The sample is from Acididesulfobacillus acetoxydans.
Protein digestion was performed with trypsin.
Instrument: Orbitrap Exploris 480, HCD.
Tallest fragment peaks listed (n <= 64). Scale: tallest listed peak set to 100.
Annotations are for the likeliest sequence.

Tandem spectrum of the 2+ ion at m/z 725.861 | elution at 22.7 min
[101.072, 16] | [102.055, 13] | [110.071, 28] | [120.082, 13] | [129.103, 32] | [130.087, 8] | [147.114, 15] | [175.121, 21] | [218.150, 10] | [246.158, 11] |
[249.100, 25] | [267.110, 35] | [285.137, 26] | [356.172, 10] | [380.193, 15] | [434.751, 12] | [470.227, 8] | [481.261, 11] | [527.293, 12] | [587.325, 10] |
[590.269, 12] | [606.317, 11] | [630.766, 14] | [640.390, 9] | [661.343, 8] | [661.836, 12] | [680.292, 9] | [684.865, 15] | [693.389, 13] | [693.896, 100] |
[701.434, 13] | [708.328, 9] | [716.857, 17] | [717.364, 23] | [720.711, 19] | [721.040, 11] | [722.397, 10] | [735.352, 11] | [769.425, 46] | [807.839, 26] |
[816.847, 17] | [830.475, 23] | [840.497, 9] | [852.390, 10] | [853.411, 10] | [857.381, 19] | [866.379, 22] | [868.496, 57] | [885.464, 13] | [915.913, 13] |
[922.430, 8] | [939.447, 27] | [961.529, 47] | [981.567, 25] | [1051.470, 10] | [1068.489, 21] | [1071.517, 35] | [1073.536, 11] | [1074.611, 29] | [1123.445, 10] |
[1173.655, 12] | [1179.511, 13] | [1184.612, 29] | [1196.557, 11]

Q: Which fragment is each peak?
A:
y1: 175.121
y6: 722.397
y7: 885.464
y9: 1071.517
y10: 1184.612
y11 2+: 661.343
b2: 267.110
b3: 380.193
b2-H2O: 249.100
a1: 102.055
parent-H2O 2+: 716.857
Imm-H: 110.071
Imm-F: 120.082
parent-H2O 2+ isotope: 717.364

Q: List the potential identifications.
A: {"EHLGEYFATVER": "90%"}
Likely co-fragmented peptide: LREQLEVLQEGFEHNHAK/3 at m/z 726.38, with y1 147.114, y5 606.317, b5 640.390, b6 769.425, b7 868.496, y10 1196.557